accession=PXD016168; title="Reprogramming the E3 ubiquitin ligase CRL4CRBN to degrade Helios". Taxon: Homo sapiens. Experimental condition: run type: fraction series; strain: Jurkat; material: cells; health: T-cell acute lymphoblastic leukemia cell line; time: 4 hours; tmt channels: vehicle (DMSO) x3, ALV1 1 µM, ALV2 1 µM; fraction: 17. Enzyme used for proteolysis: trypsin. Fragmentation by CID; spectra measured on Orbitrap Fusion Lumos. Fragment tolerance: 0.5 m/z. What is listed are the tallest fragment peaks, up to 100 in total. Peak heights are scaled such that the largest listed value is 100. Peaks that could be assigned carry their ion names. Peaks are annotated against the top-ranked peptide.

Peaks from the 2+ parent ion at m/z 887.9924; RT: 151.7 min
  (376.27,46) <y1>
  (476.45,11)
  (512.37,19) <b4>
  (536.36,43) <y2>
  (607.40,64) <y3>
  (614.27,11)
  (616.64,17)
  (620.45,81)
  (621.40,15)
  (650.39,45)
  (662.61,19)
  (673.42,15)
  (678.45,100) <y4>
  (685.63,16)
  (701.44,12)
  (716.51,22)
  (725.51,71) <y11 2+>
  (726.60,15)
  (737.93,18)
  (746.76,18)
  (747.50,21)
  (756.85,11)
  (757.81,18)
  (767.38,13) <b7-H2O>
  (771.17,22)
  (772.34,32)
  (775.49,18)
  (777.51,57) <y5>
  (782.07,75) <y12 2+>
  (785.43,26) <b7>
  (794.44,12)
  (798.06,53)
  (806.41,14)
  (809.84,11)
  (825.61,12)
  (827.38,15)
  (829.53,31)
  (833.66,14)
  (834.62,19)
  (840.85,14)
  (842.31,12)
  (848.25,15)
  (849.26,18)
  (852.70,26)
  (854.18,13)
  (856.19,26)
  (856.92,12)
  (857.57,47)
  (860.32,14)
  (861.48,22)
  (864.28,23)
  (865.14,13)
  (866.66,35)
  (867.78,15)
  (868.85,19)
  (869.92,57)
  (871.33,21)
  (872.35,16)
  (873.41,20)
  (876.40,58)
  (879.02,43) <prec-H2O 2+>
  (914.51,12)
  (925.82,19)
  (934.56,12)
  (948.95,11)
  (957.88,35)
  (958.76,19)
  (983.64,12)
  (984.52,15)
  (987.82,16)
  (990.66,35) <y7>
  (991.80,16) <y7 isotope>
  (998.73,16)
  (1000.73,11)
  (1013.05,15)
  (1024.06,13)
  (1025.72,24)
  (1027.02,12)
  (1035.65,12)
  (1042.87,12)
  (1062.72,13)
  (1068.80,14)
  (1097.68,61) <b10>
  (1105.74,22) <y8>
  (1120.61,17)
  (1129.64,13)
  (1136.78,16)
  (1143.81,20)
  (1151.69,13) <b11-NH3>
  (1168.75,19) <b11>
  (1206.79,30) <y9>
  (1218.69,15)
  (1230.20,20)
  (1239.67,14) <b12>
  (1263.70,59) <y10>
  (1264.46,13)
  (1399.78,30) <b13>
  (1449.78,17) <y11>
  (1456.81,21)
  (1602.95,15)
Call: LVIWGTDVNVAAC[Carbamidomethyl]K[TMT6plex] (0.99)
Modifications: carbamidomethylation on C13 and a TMT 6/10/11-plex tag on K14
Elemental formula: C77[13C]4H132N19[15N]O22S
Monoisotopic mass: 1773.9650 Da
Mass error: +2.9 ppm
Intensity explained: 36%
Backbone bonds with an ion: 11 of 13
Protein match: DNA replication licensing factor MCM4 (MCM4, P33991)
Residues: 150-163
Precursor neutral mass: 1773.970 Da
Residues the ladder does not order: L1-V2, V8-N9